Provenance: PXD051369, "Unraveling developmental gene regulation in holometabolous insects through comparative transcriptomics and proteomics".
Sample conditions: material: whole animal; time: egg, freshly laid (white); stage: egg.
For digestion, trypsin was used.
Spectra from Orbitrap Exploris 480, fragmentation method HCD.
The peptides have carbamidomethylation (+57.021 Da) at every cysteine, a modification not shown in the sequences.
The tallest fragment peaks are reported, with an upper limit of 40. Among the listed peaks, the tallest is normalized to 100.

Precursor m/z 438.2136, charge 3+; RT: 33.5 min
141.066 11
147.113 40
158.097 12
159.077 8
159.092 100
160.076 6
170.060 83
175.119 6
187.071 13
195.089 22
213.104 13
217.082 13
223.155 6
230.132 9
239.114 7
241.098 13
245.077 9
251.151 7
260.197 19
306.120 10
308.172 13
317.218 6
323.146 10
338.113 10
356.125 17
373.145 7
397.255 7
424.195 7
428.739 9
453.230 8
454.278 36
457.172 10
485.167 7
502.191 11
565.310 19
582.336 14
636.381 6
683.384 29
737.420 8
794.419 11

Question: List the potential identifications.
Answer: WADEQTQGHIK (very strong, 99%)

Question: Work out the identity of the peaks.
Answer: 147.113 = y1, 260.197 = y2, 397.255 = y3, 454.278 = y4, 582.336 = y5, 683.384 = y6, 502.191 = b4, 565.310 = y5-NH3, 794.419 = y7-NH3, 230.132 = a2, 159.077 = int AD-CO, 187.071 = int AD, 195.089 = int GH, 217.082 = int DE-CO, 223.155 = int HI-CO, 245.077 = int DE, 251.151 = int HI, 308.172 = int GHI, 323.146 = int QGH, 424.195 = int TQGH, 159.092 = imm W